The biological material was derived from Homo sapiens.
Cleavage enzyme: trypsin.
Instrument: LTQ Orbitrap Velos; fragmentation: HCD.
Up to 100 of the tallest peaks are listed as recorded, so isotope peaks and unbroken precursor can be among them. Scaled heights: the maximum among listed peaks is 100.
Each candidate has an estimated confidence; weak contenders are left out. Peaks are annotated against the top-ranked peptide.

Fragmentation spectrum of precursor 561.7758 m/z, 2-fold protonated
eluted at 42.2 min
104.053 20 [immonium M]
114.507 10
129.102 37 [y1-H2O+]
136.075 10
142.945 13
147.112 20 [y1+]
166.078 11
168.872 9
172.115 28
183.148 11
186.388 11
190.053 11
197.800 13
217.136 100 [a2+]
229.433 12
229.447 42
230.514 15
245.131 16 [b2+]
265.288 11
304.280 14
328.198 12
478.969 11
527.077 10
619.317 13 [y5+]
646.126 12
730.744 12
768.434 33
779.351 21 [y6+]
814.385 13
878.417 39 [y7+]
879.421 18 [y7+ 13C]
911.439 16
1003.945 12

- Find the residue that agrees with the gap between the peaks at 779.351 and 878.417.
  The peaks are 99.066 apart, matching valine (V) with residue mass 99.068.

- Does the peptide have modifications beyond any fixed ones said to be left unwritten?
  Yes, the peptide has carbamidomethylation on C4.

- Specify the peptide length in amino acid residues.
  It has 9 residues.

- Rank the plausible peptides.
  MIVC(+57.02)NQVMK
Posterior probability: 99%
Other contenders: none in contention

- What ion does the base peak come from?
  The peak at m/z 217.136 is a2+: the first 2 residues (MI), charge 1+, minus CO.

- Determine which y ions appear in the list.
  y1, y5, y6 and y7.

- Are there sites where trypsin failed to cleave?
  Missed cleavages: none.

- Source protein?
  Nucleosome-remodeling factor subunit BPTF (BPTF, Q12830), residues 2694 to 2702.